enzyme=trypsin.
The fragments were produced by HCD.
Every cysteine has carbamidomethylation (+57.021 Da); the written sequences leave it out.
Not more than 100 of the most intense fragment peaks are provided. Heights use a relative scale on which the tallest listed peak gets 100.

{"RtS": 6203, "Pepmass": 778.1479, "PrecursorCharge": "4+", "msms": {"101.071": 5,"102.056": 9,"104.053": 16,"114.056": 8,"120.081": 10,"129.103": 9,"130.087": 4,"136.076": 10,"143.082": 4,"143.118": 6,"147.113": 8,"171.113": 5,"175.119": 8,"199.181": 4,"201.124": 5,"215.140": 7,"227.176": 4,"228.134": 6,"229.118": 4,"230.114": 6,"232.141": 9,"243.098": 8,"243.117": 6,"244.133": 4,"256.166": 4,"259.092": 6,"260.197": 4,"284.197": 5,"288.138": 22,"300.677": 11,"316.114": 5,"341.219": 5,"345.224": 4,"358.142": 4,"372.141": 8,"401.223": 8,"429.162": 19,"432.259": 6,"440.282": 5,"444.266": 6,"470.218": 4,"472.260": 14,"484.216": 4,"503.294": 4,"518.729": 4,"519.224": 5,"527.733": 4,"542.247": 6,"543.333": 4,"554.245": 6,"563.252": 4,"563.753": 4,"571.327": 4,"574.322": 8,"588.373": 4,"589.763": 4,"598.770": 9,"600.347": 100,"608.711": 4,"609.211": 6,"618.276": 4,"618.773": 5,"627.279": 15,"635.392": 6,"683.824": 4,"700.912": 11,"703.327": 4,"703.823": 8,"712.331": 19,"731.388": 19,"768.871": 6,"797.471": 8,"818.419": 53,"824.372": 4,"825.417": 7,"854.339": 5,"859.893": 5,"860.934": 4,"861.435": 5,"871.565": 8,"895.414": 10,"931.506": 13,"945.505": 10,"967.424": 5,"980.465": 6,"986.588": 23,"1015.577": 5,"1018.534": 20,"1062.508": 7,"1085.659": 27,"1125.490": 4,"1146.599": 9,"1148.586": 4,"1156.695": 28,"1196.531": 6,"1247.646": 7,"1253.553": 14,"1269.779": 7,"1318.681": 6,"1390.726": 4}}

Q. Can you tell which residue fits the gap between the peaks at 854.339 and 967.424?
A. gap=113.085; residue=leucine or isoleucine (L/I); residue mass=113.084

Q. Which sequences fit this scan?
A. DSQ[+0.9840]GHGRDLSAAGIGLLAAATQSLSMPASLGR
Estimated confidence: 0.99

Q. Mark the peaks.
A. 175.119 -> y1, 232.141 -> y2, 345.224 -> y3, 432.259 -> y4, 503.294 -> y5, 600.347 -> y6, 300.677 -> y6²⁺, 731.388 -> y7, 818.419 -> y8, 931.506 -> y9, 1018.534 -> y10, 1146.599 -> y11, 1247.646 -> y12, 1318.681 -> y13, 854.339 -> b8, 967.424 -> b9, 484.216 -> b9²⁺, 527.733 -> b10²⁺, 1125.490 -> b11, 563.252 -> b11²⁺, 1196.531 -> b12, 598.770 -> b12²⁺, 1253.553 -> b13, 627.279 -> b13²⁺, 683.824 -> b14²⁺, 712.331 -> b15²⁺, 768.871 -> b16²⁺, 825.417 -> b17²⁺, 860.934 -> b18²⁺, 518.729 -> b10-H2O²⁺, 554.245 -> b11-H2O²⁺, 589.763 -> b12-H2O²⁺, 618.276 -> b13-H2O²⁺, 618.773 -> b13-NH3²⁺, 703.327 -> b15-H2O²⁺, 703.823 -> b15-NH3²⁺, 143.082 -> internal-AA, 143.118 -> internal-GI-CO, 171.113 -> internal-GI, 199.181 -> internal-LL-CO, 201.124 -> internal-LS, 227.176 -> internal-LL, 228.134 -> internal-GIG, 229.118 -> internal-DL, 230.114 -> internal-TQ, 256.166 -> internal-LAA, 284.197 -> internal-IGL, 341.219 -> internal-GIGL, 101.071 -> Q immonium, 104.053 -> M immonium, 563.753 -> b11²⁺+i, 861.435 -> b18²⁺+i

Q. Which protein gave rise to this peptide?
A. Matrin-3 (MATR3, P43243), residues 13 to 44.

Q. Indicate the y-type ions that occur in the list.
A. y1, y2, y3, y4, y5, y6, y7, y8, y9, y10, y11, y12 and y13.

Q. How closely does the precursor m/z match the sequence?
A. The mass error is +0.1 ppm, as the calculated m/z is 778.1478.

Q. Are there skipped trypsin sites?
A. 1 left uncut: after R7.